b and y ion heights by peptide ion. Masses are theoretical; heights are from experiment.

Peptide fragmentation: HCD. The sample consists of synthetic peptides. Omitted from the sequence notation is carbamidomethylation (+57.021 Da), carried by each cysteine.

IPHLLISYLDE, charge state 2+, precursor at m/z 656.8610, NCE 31
- 148.060(430) <y1>
- 263.087(999) <y2>
- 348.203(110) <b3>
- 376.171(110) <y3>
- 461.287(230) <b4>
- 469.279(40) <b8++>
- 574.371(420) <b5>
- 626.267(60) <y5>
- 687.455(270) <b6>
- 774.487(190) <b7>
- 937.551(410) <b8>
- 1050.635(230) <b9>
- 1165.662(110) <b10>

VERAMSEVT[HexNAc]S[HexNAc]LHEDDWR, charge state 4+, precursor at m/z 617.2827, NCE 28
- 175.119(20) <y1>
- 361.198(999) <y2>
- 385.219(10) <b3>
- 402.189(10) <b7++>
- 429.180(130) <y6++>
- 476.225(50) <y3>
- 485.723(30) <y7++>
- 587.297(10) <b5>
- 591.252(40) <y4>
- 720.295(100) <y5>
- 803.372(90) <b7>
- 857.354(170) <y6>
- 902.440(50) <b8>
- 970.438(10) <y7>

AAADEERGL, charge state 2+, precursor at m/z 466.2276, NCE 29
- 132.102(70) <y1>
- 143.081(559) <b2>
- 214.119(100) <b3>
- 302.158(20) <y5++>
- 329.146(60) <b4>
- 345.224(50) <y3>
- 395.190(130) <y7++>
- 430.709(40) <y8++>
- 474.267(150) <y4>
- 603.310(290) <y5>
- 718.337(529) <y6>
- 789.374(999) <y7>
- 860.411(110) <y8>

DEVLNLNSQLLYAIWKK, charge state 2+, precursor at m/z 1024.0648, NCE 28
- 147.113(80) <y1>
- 245.077(859) <b2>
- 275.208(200) <y2>
- 344.145(999) <b3>
- 457.229(240) <b4>
- 461.287(470) <y3>
- 571.272(220) <b5>
- 574.371(220) <y4>
- 625.369(10) <y10++>
- 645.408(330) <y5>
- 682.390(40) <y11++>
- 684.356(260) <b6>
- 738.932(60) <y12++>
- 795.954(190) <y13++>
- 798.399(30) <b7>
- 808.472(300) <y6>
- 852.496(270) <y14++>
- 885.431(40) <b8>
- 902.030(130) <y15++>
- 921.556(220) <y7>
- 966.551(40) <y16++>
- 1013.490(30) <b9>
- 1034.640(150) <y8>
- 1126.574(60) <b10>
- 1162.698(110) <y9>
- 1239.658(40) <b11>
- 1249.730(310) <y10>
- 1363.773(639) <y11>
- 1402.721(30) <b12>
- 1473.758(30) <b13>
- 1476.857(270) <y12>
- 1586.842(20) <b14>
- 1590.900(340) <y13>
- 1703.984(90) <y14>

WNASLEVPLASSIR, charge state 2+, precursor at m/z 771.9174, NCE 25
- 301.130(210) <b2>
- 372.167(170) <b3>
- 375.235(30) <y3>
- 459.199(60) <b4>
- 462.267(50) <y4>
- 533.304(30) <y5>
- 572.283(60) <b5>
- 621.856(20) <y12++>
- 646.388(20) <y6>
- 701.325(80) <b6>
- 743.441(999) <y7>
- 800.394(140) <b7>
- 842.509(310) <y8>
- 971.552(440) <y9>
- 1081.568(20) <b10>
- 1084.636(190) <y10>
- 1171.668(280) <y11>
- 1242.705(270) <y12>
- 1356.748(30) <y13>

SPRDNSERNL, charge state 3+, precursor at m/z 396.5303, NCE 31
- 132.102(120) <y1>
- 228.614(70) <b4++>
- 246.145(70) <y2>
- 285.635(70) <b5++>
- 341.193(50) <b3>
- 402.246(589) <y3>
- 456.220(220) <b4>
- 471.723(190) <b8++>
- 502.249(310) <y8++>
- 528.745(350) <b9++>
- 531.289(480) <y4>
- 550.776(999) <y9++>
- 570.263(360) <b5>
- 618.321(440) <y5>
- 657.295(90) <b6>
- 732.363(80) <y6>

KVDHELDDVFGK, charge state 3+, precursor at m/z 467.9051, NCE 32
- 147.113(360) <y1>
- 204.134(959) <y2>
- 228.171(20) <b2>
- 240.632(150) <b4++>
- 305.153(260) <b5++>
- 343.198(50) <b3>
- 351.203(999) <y3>
- 361.695(70) <b6++>
- 397.208(20) <y7++>
- 419.209(90) <b7++>
- 450.271(380) <y4>
- 476.722(400) <b8++>
- 480.257(490) <b4>
- 526.256(100) <b9++>
- 530.259(340) <y9++>
- 565.298(340) <y5>
- 587.772(220) <y10++>
- 609.299(260) <b5>
- 628.301(150) <b11++>
- 637.307(310) <y11++>
- 680.325(659) <y6>
- 722.383(20) <b6>
- 793.409(350) <y7>
- 837.410(30) <b7>
- 922.452(160) <y8>
- 952.437(150) <b8>
- 1051.505(90) <b9>
- 1059.510(10) <y9>

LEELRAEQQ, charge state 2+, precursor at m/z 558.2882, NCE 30
- 147.076(999) <y1>
- 243.134(220) <b2>
- 275.135(90) <y2>
- 372.177(70) <b3>
- 485.254(80) <b8++>
- 631.316(200) <y5>
- 641.362(70) <b5>
- 712.399(100) <b6>
- 744.400(320) <y6>
- 841.441(260) <b7>
- 873.442(579) <y7>
- 969.500(330) <b8>

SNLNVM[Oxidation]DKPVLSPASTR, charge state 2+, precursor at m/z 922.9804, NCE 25
- 175.119(26) <y1>
- 202.082(79) <b2>
- 315.166(53) <b3>
- 429.209(105) <b4>
- 528.278(184) <b5>
- 531.289(289) <y5>
- 618.321(342) <y6>
- 659.345(79) <y12++>
- 675.313(53) <b6>
- 708.879(105) <y13++>
- 731.405(105) <y7>
- 765.901(210) <y14++>
- 790.340(210) <b7>
- 822.443(158) <y15++>
- 830.473(26) <y8>
- 918.435(131) <b8>
- 927.526(999) <y9>
- 1055.621(342) <y10>
- 1114.556(53) <b10>
- 1170.648(105) <y11>
- 1227.640(105) <b11>
- 1314.672(53) <b12>
- 1317.683(210) <y12>
- 1416.752(53) <y13>

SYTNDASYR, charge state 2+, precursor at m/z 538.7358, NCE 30
- 175.119(60) <y1>
- 251.103(260) <b2>
- 306.143(20) <y5++>
- 338.182(50) <y2>
- 352.150(60) <b3>
- 413.688(30) <y7++>
- 425.214(160) <y3>
- 495.220(20) <y8++>
- 496.251(290) <y4>
- 611.278(260) <y5>
- 725.321(400) <y6>
- 826.369(999) <y7>

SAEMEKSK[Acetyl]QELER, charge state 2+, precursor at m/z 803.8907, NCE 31
- 159.076(250) <b2>
- 175.119(160) <y1>
- 288.119(509) <b3>
- 304.162(70) <y2>
- 417.246(130) <y3>
- 419.159(140) <b4>
- 530.293(270) <y8++>
- 546.288(90) <y4>
- 548.202(90) <b5>
- 594.815(110) <y9++>
- 660.335(350) <y10++>
- 674.347(240) <y5>
- 676.297(20) <b6>
- 724.856(250) <y11++>
- 760.375(70) <y12++>
- 763.329(70) <b7>
- 844.452(220) <y6>
- 931.484(999) <y7>
- 933.435(20) <b8>
- 1059.579(529) <y8>
- 1188.622(370) <y9>
- 1190.536(40) <b10>
- 1303.620(20) <b11>
- 1319.662(170) <y10>
- 1432.662(20) <b12>
- 1448.705(70) <y11>

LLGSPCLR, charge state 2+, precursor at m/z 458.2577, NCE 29
- 175.119(20) <y1>
- 227.175(130) <b2>
- 273.147(30) <y4++>
- 284.197(20) <b3>
- 316.663(10) <y5++>
- 545.286(190) <y4>
- 632.318(50) <y5>
- 689.340(999) <y6>
- 802.424(150) <y7>